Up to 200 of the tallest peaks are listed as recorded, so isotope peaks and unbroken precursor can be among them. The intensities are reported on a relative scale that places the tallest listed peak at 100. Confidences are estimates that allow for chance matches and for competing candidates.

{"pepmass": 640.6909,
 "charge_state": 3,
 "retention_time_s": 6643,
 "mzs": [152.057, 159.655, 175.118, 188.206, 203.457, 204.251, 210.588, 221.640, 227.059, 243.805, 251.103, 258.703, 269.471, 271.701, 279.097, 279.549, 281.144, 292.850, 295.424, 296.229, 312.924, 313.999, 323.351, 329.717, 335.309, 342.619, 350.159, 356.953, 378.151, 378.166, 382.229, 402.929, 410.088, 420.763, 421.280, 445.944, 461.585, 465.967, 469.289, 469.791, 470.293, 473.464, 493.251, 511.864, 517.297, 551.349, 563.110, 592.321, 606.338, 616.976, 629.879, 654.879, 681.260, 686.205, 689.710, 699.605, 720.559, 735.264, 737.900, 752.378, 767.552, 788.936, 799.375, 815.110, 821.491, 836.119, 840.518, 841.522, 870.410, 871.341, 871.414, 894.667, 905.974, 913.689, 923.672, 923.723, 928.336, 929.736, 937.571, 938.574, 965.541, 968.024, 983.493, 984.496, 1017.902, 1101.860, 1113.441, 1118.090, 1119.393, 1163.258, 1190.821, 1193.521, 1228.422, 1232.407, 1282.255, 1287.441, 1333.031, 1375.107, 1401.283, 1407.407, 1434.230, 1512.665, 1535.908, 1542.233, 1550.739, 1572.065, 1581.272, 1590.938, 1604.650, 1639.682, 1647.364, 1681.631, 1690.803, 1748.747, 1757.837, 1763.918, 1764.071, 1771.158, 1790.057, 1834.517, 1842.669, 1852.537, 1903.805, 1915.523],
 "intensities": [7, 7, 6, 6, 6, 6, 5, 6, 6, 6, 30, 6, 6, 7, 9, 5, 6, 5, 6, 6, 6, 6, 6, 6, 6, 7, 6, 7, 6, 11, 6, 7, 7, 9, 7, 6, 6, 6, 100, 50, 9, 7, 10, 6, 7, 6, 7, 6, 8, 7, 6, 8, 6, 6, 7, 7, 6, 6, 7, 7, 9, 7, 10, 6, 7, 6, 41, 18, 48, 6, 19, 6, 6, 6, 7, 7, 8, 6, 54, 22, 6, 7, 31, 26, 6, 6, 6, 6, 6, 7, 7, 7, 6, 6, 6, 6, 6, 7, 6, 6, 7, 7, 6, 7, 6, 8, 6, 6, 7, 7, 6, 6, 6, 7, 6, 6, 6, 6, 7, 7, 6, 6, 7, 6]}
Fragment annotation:
mz,ion
517.30,y4
840.52,y7
420.76,y7^2
937.57,y8
469.29,y8^2
821.49,y15^2
279.10,b2
378.17,b3
799.38,b7
870.41,b8
983.49,b9
251.10,a2
421.28,internal-LPPL
469.79,y8^2 13C
470.29,y8^2 13C2
841.52,y7 13C
871.41,b8 13C
938.57,y8 13C
984.50,b9 13C
Best candidate: DYVLGHNALPPLLEQLK
Conf.: 90%
Modifications: none; Calculated monoisotopic mass: 1919.0516 Da; Taxon: Chlamydomonas reinhardtii; Residues the ladder does not order: D1-Y2, L4-N7, P11-L13, E14-K17

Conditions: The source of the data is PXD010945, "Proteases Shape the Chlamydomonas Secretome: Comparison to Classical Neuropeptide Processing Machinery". The sample analysed here came from Chlamydomonas reinhardtii. Experimental condition: material: soluble secretome of mating gametes; extract: SDS-PAGE gel slice, tryptic digest. The sample was digested using trypsin. What were the spectra measured on? Orbitrap Fusion.